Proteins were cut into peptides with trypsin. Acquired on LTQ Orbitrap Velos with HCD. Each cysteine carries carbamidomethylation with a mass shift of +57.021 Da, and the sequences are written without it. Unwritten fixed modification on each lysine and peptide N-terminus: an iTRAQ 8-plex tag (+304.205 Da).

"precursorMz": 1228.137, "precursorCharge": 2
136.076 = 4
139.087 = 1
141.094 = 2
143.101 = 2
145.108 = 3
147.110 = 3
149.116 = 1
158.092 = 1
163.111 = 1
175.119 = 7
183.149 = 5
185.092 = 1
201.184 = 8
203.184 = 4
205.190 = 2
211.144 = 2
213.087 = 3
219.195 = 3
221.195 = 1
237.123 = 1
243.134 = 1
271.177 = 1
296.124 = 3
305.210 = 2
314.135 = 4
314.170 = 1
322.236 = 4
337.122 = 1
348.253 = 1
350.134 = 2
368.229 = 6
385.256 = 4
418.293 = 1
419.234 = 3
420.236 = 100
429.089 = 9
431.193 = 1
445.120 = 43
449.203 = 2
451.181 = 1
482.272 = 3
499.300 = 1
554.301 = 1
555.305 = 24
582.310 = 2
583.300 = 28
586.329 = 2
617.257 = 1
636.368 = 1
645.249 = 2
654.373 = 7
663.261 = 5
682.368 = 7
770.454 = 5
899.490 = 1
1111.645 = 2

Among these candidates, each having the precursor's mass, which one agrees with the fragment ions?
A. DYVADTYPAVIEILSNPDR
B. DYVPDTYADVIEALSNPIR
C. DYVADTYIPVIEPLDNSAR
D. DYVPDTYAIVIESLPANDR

B. Count of matched b and y ions: 4 for A, 10 for B, 4 for C and 4 for D.

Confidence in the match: 99%
Fragment annotation:
136.08: immonium Y
158.09: y1-NH3
175.12: y1
183.15: internal PI-CO
185.09: internal PD-CO
211.14: internal PI
213.09: internal PD
243.13: internal IE
271.18: y2-NH3
296.12: internal PDT-H2O
305.21: tag ion
314.14: internal PDT
314.17: internal IEA
350.13: internal YAD
368.23: y3-NH3
385.26: y3
420.24: b1
449.20: internal YADV
451.18: internal DTYA
482.27: y4-NH3
499.30: y4
555.31: a2
583.30: b2
586.33: y5
654.37: a3
663.26: internal PDTYAD
682.37: b3
770.45: y7
899.49: y8
1111.65: y10